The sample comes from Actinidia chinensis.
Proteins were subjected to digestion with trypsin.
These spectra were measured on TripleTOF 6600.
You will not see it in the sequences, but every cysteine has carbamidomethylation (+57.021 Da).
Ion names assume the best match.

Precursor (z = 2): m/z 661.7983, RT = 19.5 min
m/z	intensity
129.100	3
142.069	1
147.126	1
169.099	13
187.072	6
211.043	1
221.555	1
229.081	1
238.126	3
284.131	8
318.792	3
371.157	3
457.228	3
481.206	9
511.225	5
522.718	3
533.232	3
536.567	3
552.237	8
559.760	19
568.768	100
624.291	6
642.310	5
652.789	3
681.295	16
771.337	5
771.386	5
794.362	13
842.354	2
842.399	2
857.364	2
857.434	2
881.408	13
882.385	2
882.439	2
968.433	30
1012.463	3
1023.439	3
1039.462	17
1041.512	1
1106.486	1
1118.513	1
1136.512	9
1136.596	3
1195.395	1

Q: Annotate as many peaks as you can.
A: {"481.206": "y4", "552.237": "y5", "681.295": "y6", "794.362": "y7", "881.408": "y8", "968.433": "y9", "1039.462": "y10", "1136.512": "y11", "568.768": "y11^2", "187.072": "b2", "642.310": "b7", "771.337": "b8", "842.399": "b9", "1118.513": "y11-18", "559.760": "y11-18^2", "511.225": "b6-18", "624.291": "b7-18", "652.789": "precursor-18^2", "371.157": "int. DPAS"}

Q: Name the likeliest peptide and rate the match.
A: ADPASSIEACSSK
P(correct): 0.99

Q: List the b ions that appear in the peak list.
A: b2, b7, b8 and b9.